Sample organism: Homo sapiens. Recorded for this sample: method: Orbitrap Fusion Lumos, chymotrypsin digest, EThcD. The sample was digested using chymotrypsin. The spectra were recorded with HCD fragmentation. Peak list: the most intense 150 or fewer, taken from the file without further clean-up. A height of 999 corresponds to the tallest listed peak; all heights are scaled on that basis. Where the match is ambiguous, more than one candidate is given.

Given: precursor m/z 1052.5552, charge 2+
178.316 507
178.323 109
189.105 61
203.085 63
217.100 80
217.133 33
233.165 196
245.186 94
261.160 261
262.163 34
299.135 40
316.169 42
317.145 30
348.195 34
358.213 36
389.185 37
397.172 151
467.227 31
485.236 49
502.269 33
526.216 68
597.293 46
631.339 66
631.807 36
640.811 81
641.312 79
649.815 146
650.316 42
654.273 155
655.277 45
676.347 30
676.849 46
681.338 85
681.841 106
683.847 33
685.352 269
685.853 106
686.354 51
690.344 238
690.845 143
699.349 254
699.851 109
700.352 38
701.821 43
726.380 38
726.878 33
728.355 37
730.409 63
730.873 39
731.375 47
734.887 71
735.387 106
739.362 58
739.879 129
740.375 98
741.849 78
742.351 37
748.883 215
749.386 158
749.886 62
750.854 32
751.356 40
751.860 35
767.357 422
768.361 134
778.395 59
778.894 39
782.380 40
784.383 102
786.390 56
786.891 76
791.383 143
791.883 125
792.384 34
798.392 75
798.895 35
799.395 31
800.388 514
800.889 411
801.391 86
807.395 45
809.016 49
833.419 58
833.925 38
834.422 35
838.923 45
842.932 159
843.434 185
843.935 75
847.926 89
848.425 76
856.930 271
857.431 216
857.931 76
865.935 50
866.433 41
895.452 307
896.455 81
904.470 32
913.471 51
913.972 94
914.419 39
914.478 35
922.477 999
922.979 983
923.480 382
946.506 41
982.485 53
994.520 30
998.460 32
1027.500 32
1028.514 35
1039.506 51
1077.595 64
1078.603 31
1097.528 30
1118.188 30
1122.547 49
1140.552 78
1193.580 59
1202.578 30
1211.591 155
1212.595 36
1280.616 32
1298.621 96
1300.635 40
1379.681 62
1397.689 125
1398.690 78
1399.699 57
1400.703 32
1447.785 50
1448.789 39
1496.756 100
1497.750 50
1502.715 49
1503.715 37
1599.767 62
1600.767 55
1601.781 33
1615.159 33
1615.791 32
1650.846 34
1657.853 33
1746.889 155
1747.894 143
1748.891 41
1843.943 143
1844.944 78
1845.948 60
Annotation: [(245.186, "y2 +LL"), (348.195, "y3 +C"), (1077.595, "y11"), (1447.785, "y14 +EQL"), (1746.889, "y17 +PSD"), (1843.943, "y18 +P"), (922.477, "y18^2"), (261.160, "b2 +IF"), (358.213, "b3 +P"), (914.419, "b8"), (1027.500, "b9 +L"), (1657.853, "b16"), (913.471, "y18-H2O^2"), (913.972, "y18-NH3^2"), (233.165, "a2"), (316.169, "internal-VCL"), (317.145, "internal-SGTA"), (389.185, "internal-SVVC"), (397.172, "internal-PPSD"), (526.216, "internal-PPSDE"), (654.273, "internal-PPSDEQ"), (262.163, "b2 iso1"), (655.277, "internal-PPSDEQ iso1"), (914.478, "y18-NH3^2 iso1"), (922.979, "y18^2 iso1"), (923.480, "y18^2 iso2"), (1078.603, "y11 iso1"), (1448.789, "y14 iso1"), (1747.894, "y17 iso1"), (1748.891, "y17 iso2"), (1844.944, "y18 iso1"), (1845.948, "y18 iso2")]
Likeliest peptide: IFPPSDEQLKSGTASVVCLL (strong)
Modifications: none; Precursor mass error: +1.7 ppm; Bond coverage: 8 of 19; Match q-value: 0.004; Measured neutral mass: 2103.096 Da; Residues whose order the peaks leave open: I1-F2, P4-D6, E7-Q8, K10-V16